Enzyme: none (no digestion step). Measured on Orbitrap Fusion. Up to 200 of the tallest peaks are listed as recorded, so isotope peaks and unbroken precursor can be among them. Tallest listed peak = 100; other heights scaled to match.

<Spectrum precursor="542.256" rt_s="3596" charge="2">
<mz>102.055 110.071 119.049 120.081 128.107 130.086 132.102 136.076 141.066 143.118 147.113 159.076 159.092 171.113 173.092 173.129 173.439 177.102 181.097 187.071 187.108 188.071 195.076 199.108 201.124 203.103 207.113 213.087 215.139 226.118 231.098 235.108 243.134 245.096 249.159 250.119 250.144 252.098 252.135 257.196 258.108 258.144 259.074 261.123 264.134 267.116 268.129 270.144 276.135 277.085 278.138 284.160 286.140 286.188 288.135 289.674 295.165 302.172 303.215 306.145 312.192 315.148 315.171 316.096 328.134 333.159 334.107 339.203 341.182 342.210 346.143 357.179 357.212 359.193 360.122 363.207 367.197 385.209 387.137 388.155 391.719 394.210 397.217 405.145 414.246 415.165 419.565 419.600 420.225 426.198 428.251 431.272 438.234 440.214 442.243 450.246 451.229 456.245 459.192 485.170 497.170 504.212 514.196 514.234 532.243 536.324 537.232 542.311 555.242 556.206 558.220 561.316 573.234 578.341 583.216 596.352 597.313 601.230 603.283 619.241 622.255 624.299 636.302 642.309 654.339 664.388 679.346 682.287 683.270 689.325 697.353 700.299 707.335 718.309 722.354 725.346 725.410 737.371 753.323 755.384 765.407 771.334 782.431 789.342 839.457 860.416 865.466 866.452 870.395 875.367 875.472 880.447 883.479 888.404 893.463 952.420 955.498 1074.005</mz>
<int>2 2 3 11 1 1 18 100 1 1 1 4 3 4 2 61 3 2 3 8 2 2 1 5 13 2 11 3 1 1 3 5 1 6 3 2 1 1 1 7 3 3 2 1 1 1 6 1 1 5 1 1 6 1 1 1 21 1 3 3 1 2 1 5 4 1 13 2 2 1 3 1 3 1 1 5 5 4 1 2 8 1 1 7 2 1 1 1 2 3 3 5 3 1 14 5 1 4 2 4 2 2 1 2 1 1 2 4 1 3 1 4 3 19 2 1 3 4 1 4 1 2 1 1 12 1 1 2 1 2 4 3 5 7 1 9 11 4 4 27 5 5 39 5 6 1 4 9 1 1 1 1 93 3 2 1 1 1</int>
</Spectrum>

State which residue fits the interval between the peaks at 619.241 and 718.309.
Measured gap 99.068 versus residue mass 99.068: a match to valine (V).

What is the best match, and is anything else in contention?
GEM[Oxidation]PTSVAYI (confident)

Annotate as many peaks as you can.
102.06 immonium E, 132.10 y_1, 136.08 immonium Y, 159.08 a_2, 187.07 b_2, 258.14 internal SVA, 268.13 internal PTS-H2O, 286.14 internal PTS, 295.17 y_2, 316.10 b_3-H2O, 328.13 internal M[Oxidation]PT-H2O, 334.11 b_3, 346.14 internal M[Oxidation]PT, 385.21 internal PTSV, 456.25 internal PTSVA, 514.20 b_5-H2O, 555.24 b_6-CH4SO, 601.23 b_6-H2O, 619.24 b_6, 700.30 b_7-H2O, 718.31 b_7, 725.35 b_8-CH4SO, 771.33 b_8-H2O, 789.34 b_8, 888.40 b_9-CH4SO
Likely co-fragmented peptide: SITGFFQRK [z=2] - 147.11 y_1, 201.12 b_2, 302.17 b_3, 303.22 y_2, 359.19 b_4, 431.27 y_3, 578.34 y_4, 725.41 y_5, 782.43 y_6, 883.48 y_7